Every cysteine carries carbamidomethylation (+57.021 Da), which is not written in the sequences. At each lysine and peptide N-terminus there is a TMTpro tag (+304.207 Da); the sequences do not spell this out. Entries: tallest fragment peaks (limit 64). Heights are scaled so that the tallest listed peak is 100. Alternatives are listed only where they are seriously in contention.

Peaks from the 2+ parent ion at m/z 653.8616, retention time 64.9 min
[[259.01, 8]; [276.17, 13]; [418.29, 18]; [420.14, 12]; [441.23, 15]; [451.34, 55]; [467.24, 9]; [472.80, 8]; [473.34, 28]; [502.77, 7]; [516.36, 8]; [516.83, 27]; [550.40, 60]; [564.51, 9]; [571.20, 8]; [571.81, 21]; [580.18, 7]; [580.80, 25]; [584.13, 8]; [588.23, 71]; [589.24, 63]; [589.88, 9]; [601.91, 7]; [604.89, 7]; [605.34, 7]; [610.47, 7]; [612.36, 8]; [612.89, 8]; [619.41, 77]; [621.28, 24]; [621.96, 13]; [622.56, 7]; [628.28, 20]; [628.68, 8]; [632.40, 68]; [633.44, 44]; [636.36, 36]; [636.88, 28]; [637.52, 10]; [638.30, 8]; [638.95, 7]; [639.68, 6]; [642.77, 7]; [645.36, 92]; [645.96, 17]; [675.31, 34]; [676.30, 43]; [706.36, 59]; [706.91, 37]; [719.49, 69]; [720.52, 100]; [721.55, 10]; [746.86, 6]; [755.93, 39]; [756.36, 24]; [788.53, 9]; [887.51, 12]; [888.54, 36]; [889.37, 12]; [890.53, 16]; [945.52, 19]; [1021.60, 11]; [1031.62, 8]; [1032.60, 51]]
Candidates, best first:
  LTISPAGSQE: 99%
PTMs: only the fixed ones
Mass error: -1.1 ppm
Share of listed intensity explained: 21%
Bond coverage: 5 of 9
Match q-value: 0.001
Protein match: Molybdenum ABC transporter, periplasmic molybdenum-binding protein ModA (KY5_2512c, A0A291Q6W7)
Termini: one end was not made by the enzyme
Assignments:
* 259.01 = y2-NH3
* 276.17 = y2
* 418.29 = b1
* 420.14 = y4
* 571.20 = y6-NH3
* 588.23 = y6
* 632.40 = b3
* 675.31 = y7
* 719.49 = b4
* 788.53 = y8 or a5
* 887.51 = b6
* 1031.62 = b8

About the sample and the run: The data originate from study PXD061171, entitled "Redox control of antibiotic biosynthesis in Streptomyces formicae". Taxon: Streptomyces formicae. Recorded for this sample: material: whole-cell biomass; medium: SFM agar; time: 5 days growth. The proteins had been digested by trypsin. MS instrument: Orbitrap Eclipse | fragmentation: CID. Expect fragment mass errors of up to 0.5 m/z.